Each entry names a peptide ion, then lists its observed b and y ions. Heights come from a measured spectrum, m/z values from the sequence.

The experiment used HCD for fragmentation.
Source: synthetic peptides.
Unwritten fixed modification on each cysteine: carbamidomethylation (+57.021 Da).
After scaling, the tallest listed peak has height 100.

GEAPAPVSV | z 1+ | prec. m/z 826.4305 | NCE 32
#1 187.071, 5 "b2"
#2 205.118, 9 "y2"
#3 258.108, 11 "b3"
#4 304.187, 3 "y3"
#5 355.161, 13 "b4"
#6 401.239, 100 "y4"
#7 426.198, 8 "b5"
#8 472.277, 6 "y5"
#9 523.251, 2 "b6"
#10 569.329, 27 "y6"
#11 622.320, 8 "b7"
#12 640.366, 7 "y7"
#13 709.352, 2 "b8"

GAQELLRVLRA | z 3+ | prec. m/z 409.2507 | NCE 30
#1 129.066, 14 "b2"
#2 246.156, 1 "y2"
#3 257.124, 1 "b3"
#4 307.708, 7 "y5 2+"
#5 359.240, 3 "y3"
#6 364.250, 13 "y6 2+"
#7 420.793, 21 "y7 2+"
#8 458.309, 5 "y4"
#9 485.314, 54 "y8 2+"
#10 549.343, 100 "y9 2+"
#11 584.862, 2 "y10 2+"

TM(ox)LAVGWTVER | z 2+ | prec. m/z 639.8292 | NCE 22
#1 175.119, 4 "y1"
#2 249.090, 56 "b2"
#3 304.162, 4 "y2"
#4 362.174, 35 "b3"
#5 403.230, 3 "y3"
#6 433.212, 45 "b4"
#7 504.278, 23 "y4"
#8 515.788, 2 "y9 2+"
#9 532.280, 31 "b5"
#10 589.301, 12 "b6"
#11 690.357, 14 "y5"
#12 747.378, 100 "y6"
#13 775.381, 6 "b7"
#14 846.447, 65 "y7"
#15 876.428, 1 "b8"
#16 917.484, 55 "y8"
#17 1030.568, 76 "y9"
#18 1104.539, 1 "b10"

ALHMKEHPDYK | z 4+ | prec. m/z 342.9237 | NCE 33
#1 147.113, 53 "y1"
#2 185.128, 2 "b2"
#3 261.632, 32 "y4 2+"
#4 310.176, 100 "y2"
#5 322.187, 9 "b3"
#6 395.522, 17 "y9 3+"
#7 425.203, 28 "y3"
#8 458.730, 4 "y7 2+"
#9 522.256, 52 "y4"
#10 524.250, 7 "y8 2+"
#11 592.779, 4 "y9 2+"
#12 659.315, 5 "y5"
#13 788.357, 9 "y6"
#14 916.452, 7 "y7"
#15 1047.493, 3 "y8"

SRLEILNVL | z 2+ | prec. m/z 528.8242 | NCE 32
#1 132.102, 9 "y1"
#2 231.170, 8 "y2"
#3 356.721, 3 "b6 2+"
#4 357.224, 1 "b3"
#5 413.743, 3 "b7 2+"
#6 463.277, 5 "b8 2+"
#7 486.267, 13 "b4"
#8 599.351, 36 "b5"
#9 712.435, 29 "b6"
#10 826.478, 100 "b7"
#11 925.547, 11 "b8"

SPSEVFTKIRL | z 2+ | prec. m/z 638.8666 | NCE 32
#1 185.092, 30 "b2"
#2 272.124, 11 "b3"
#3 288.203, 10 "y2"
#4 389.253, 4 "y6 2+"
#5 401.167, 35 "b4"
#6 401.287, 11 "y3"
#7 438.787, 7 "y7 2+"
#8 500.235, 19 "b5"
#9 503.308, 7 "y8 2+"
#10 529.382, 14 "y4"
#11 546.824, 22 "y9 2+"
#12 573.319, 11 "b10 2+"
#13 595.351, 50 "y10 2+"
#14 630.430, 36 "y5"
#15 647.304, 4 "b6"
#16 748.351, 2 "b7"
#17 777.498, 100 "y6"
#18 876.567, 55 "y7"
#19 989.530, 3 "b9"
#20 1005.609, 26 "y8"
#21 1092.641, 56 "y9"
#22 1189.694, 2 "y10"

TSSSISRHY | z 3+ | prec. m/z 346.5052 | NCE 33
#1 182.081, 12 "y1"
#2 189.087, 6 "b2"
#3 319.140, 24 "y2"
#4 338.182, 7 "y5 2+"
#5 381.698, 10 "y6 2+"
#6 425.214, 6 "y7 2+"
#7 475.241, 9 "y3"
#8 476.235, 3 "b5"
#9 562.273, 100 "y4"
#10 563.267, 23 "b6"
#11 675.357, 35 "y5"
#12 762.389, 33 "y6"
#13 849.421, 6 "y7"

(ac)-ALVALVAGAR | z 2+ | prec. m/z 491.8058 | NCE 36
#1 175.119, 11 "y1"
#2 227.139, 58 "b2"
#3 246.156, 2 "y2"
#4 303.178, 18 "y3"
#5 326.207, 46 "b3"
#6 374.215, 28 "y4"
#7 397.245, 35 "b4"
#8 473.283, 38 "y5"
#9 510.329, 7 "b5"
#10 586.367, 45 "y6"
#11 609.397, 1 "b6"
#12 657.404, 100 "y7"
#13 756.473, 22 "y8"

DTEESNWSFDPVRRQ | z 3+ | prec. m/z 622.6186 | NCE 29
#1 147.076, 3 "y1"
#2 217.082, 37 "b2"
#3 303.178, 2 "y2"
#4 328.204, 74 "y5 2+"
#5 346.124, 11 "b3"
#6 385.717, 4 "y6 2+"
#7 459.251, 9 "y7 2+"
#8 475.167, 5 "b4"
#9 502.767, 38 "y8 2+"
#10 562.199, 1 "b5"
#11 595.807, 32 "y9 2+"
#12 652.828, 32 "y10 2+"
#13 655.400, 38 "y5"
#14 696.344, 100 "y11 2+"
#15 760.866, 90 "y12 2+"
#16 825.387, 94 "y13 2+"
#17 875.911, 1 "y14 2+"

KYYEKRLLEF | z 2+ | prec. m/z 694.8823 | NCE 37
#1 166.086, 16 "y1"
#2 292.166, 7 "b2"
#3 434.737, 2 "b6 2+"
#4 455.229, 3 "b3"
#5 547.821, 2 "b8 2+"
#6 549.303, 5 "y8 2+"
#7 584.271, 2 "b4"
#8 612.343, 3 "b9 2+"
#9 630.835, 4 "y9 2+"
#10 677.398, 11 "y5"
#11 712.366, 2 "b5"
#12 805.493, 49 "y6"
#13 868.468, 4 "b6"
#14 934.536, 36 "y7"
#15 981.552, 1 "b7"
#16 1097.599, 100 "y8"
#17 1260.662, 69 "y9"